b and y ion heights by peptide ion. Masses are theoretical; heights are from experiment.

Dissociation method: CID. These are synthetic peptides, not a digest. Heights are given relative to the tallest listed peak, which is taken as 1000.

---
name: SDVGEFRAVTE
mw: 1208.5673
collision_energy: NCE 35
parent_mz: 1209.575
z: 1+
moz: [359.156, 419.214, 488.199, 575.315, 635.267, 722.383, 791.368, 851.426, 862.405, 908.447, 961.474, 1007.516, 1062.521, 1122.543]
y: [1, 1, 2, 8, 4, 172, 34, 4, 10, 14, 13, 1000, 41, 5]
ann: ["b4", "y4", "b5", "y5", "b6", "y6", "b7", "y7", "b8", "y8", "b9", "y9", "b10", "y10"]

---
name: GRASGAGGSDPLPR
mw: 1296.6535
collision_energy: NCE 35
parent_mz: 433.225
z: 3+
moz: [136.589, 143.087, 175.119, 193.132, 214.130, 215.114, 241.658, 250.632, 272.172, 279.143, 285.167, 299.171, 307.654, 342.687, 351.170, 371.198, 372.199, 385.256, 399.709, 408.683, 429.220, 457.210, 463.738, 482.309, 500.258, 507.254, 513.752, 557.279, 562.278, 597.336, 614.300, 684.367, 701.333, 741.389, 798.410, 816.359, 926.469]
y: [1, 4, 11, 1, 5, 1, 462, 11, 135, 8, 3, 145, 36, 172, 117, 47, 13, 54, 531, 1000, 5, 19, 6, 941, 143, 5, 74, 83, 14, 140, 52, 24, 51, 6, 34, 137, 1]
ann: ["y2²⁺", "b3²⁺", "y1", "y3²⁺", "b2", "b5²⁺", "y4²⁺", "b6²⁺", "y2", "b7²⁺", "b3", "y5²⁺", "b8²⁺", "y6²⁺", "b9²⁺", "y7²⁺", "b4", "y3", "y8²⁺", "b10²⁺", "b5", "b11²⁺", "y10²⁺", "y4", "b6", "y11²⁺", "b12²⁺", "b7", "b13²⁺", "y5", "b8", "y6", "b9", "y7", "y8", "b10", "y10"]

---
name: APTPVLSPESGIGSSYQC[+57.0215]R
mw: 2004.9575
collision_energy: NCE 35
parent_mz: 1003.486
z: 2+
moz: [335.150, 367.198, 463.208, 466.266, 579.350, 626.271, 666.382, 670.799, 713.304, 714.315, 763.435, 770.857, 800.336, 820.391, 857.357, 868.917, 892.477, 919.441, 967.967, 970.441, 979.509, 1027.463, 1036.531, 1114.495, 1149.615, 1206.636, 1243.537, 1293.668, 1340.590, 1380.701, 1427.622, 1540.706, 1543.764, 1639.774, 1671.822, 1736.827, 1831.853, 1837.875]
y: [13, 13, 24, 45, 82, 33, 52, 44, 50, 27, 9, 32, 54, 6, 247, 629, 45, 143, 37, 43, 38, 102, 11, 128, 89, 20, 46, 11, 1000, 5, 632, 272, 14, 23, 23, 94, 13, 24]
ann: ["y2", "b4", "y3", "b5", "b6", "y4", "b7", "y12²⁺", "y5", "y13²⁺", "b8", "y14²⁺", "y6", "y15²⁺", "y7", "y16²⁺", "b9", "y17²⁺", "y18²⁺", "y8", "b10", "y9", "b11", "y10", "b12", "b13", "y11", "b14", "y12", "b15", "y13", "y14", "b16", "y15", "b17", "y16", "b18", "y17"]

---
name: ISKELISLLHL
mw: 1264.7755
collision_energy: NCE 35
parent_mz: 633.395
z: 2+
moz: [201.123, 269.161, 286.176, 329.218, 342.718, 348.226, 382.245, 386.234, 404.768, 458.261, 469.289, 495.329, 499.318, 533.337, 567.848, 571.345, 576.853, 582.361, 684.429, 695.445, 771.461, 808.529, 884.545, 937.572, 997.629, 1065.667, 1134.688, 1152.699]
y: [23, 272, 6, 78, 8, 3, 129, 2, 9, 216, 23, 138, 5, 730, 1000, 281, 730, 805, 479, 471, 102, 375, 151, 439, 284, 85, 23, 34]
ann: ["b2", "y2", "b5²⁺", "b3", "b6²⁺", "y6²⁺", "y3", "b7²⁺", "y7²⁺", "b4", "y8²⁺", "y4", "b9²⁺", "y9²⁺", "b10²⁺", "b5", "y10²⁺", "y5", "b6", "y6", "b7", "y7", "b8", "y8", "b9", "y9", "b10", "y10"]

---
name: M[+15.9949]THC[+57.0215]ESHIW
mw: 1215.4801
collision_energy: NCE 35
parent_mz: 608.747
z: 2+
moz: [205.097, 249.090, 273.594, 318.181, 336.161, 338.115, 381.631, 386.149, 416.176, 450.160, 455.240, 484.706, 506.702, 535.230, 542.272, 546.180, 671.315, 675.223, 762.255, 831.345, 899.313, 968.404, 1012.398, 1069.452]
y: [49, 17, 2, 107, 2, 11, 6, 19, 39, 793, 25, 289, 1000, 47, 122, 54, 52, 40, 42, 111, 355, 78, 63, 6]
ann: ["y1", "b2", "b4²⁺", "y2", "y5²⁺", "b5²⁺", "b6²⁺", "b3", "y6²⁺", "b7²⁺", "y3", "y7²⁺", "b8²⁺", "y8²⁺", "y4", "b4", "y5", "b5", "b6", "y6", "b7", "y7", "b8", "y8"]

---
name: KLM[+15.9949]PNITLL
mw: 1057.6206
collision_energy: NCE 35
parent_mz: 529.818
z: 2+
moz: [242.186, 245.186, 346.234, 357.204, 389.222, 407.728, 459.318, 464.270, 486.274, 573.361, 600.317, 670.413, 713.401, 814.449, 817.449, 927.533, 930.533]
y: [19, 158, 138, 3, 523, 129, 16, 1000, 18, 2, 17, 519, 296, 413, 27, 323, 2]
ann: ["b2", "y2", "y3", "b6²⁺", "b3", "b7²⁺", "y4", "b8²⁺", "b4", "y5", "b5", "y6", "b6", "b7", "y7", "b8", "y8"]